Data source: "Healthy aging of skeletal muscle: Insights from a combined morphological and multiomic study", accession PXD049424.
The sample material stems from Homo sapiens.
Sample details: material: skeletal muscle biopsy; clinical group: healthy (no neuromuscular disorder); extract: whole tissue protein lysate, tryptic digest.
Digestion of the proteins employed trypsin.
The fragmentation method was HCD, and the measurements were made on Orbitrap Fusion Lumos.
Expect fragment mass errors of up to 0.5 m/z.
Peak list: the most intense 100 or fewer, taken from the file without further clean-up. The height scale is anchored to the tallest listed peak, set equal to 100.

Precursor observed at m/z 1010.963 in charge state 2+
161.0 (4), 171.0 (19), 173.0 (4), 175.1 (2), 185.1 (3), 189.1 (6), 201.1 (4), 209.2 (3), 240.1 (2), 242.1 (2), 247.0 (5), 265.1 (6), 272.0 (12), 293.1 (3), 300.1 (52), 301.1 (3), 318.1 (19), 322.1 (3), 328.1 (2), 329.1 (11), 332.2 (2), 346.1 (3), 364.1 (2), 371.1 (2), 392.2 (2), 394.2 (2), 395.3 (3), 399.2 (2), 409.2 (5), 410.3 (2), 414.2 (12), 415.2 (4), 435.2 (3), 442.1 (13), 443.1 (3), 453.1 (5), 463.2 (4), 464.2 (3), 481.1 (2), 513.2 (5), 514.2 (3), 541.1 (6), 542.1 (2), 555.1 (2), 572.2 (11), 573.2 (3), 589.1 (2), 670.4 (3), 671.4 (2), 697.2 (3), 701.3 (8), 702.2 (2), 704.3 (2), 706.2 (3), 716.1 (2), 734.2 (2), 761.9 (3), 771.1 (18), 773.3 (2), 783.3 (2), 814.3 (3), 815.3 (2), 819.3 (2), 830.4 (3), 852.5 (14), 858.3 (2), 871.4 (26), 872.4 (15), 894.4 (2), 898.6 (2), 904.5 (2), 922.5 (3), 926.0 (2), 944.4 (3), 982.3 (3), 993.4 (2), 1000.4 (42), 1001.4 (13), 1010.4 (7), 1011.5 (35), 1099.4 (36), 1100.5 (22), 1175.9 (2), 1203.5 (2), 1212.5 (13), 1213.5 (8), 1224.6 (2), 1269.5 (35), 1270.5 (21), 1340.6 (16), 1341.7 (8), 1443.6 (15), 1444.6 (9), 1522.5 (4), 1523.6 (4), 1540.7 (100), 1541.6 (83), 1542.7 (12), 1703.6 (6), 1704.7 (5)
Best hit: STEYPCAGLVEGLEYSFR, probability 90%
Molecular formula: C90H133N21O30S
Calculated monoisotopic mass: 2019.9248 Da
Share of listed intensity explained: 72%
Cleavages seen: 16 of 17
Protein: Titin (TTN, Q8WZ42)
Interpreted peaks:
161.0	a2
171.0	b2-H2O
175.1	y1
189.1	b2
300.1	b3-H2O
318.1	b3
322.1	y2
392.2	y3-NH3
409.2	y3
410.3	y3 iso1
453.1	a4
463.2	b4-H2O
481.1	b4
572.2	y4
573.2	y4 iso1
701.3	y5
702.2	y5 iso1
734.2	b7-H2O
771.1	y14++
814.3	y6
852.5	y15++
871.4	y7
872.4	y7 iso1
982.3	y8-H2O
993.4	a10
1000.4	y8
1001.4	y8 iso1
1099.4	y9
1100.5	y9 iso1
1212.5	y10
1213.5	y10 iso1
1269.5	y11
1270.5	y11 iso1
1340.6	y12
1341.7	y12 iso1
1443.6	y13
1444.6	y13 iso1
1540.7	y14
1541.6	y14 iso1